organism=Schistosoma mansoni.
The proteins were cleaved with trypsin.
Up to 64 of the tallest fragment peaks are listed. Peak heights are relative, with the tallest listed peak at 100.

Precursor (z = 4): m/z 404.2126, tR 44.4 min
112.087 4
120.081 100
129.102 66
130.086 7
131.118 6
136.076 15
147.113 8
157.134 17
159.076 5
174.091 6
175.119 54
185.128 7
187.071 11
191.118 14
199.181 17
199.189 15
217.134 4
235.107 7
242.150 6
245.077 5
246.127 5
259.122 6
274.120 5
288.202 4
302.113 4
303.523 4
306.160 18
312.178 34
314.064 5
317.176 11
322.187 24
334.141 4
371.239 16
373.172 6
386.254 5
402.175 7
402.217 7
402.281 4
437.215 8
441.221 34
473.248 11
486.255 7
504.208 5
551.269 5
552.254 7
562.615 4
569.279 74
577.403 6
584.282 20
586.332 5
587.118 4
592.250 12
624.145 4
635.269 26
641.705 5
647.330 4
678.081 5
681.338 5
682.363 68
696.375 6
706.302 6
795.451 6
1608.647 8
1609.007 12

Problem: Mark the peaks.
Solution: 112.09 -> Imm-R-NH3; 120.08 -> Imm-F; 157.13 -> int(AL-CO); 159.08 -> int(DA-CO); 175.12 -> y1; 185.13 -> int(AL); 187.07 -> int(DA); 242.15 -> int(LQ); 245.08 -> int(ED); 312.18 -> y2; 334.14 -> int(FDA); 373.17 -> int(KED); 441.22 -> y3; 486.26 -> b4; 551.27 -> y4-H2O; 552.25 -> y4-NH3; 569.28 -> y4; 682.36 -> y5; 795.45 -> y6

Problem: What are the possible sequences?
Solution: IKEDFDALLQEHR
Confidence: confident

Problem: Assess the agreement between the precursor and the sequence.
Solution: Error in ppm: +0.2 (calculated m/z 404.2125).

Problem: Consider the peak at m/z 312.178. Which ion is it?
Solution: What appears at m/z 312.178 is y2, namely the last 2 residues (HR), charge 1+.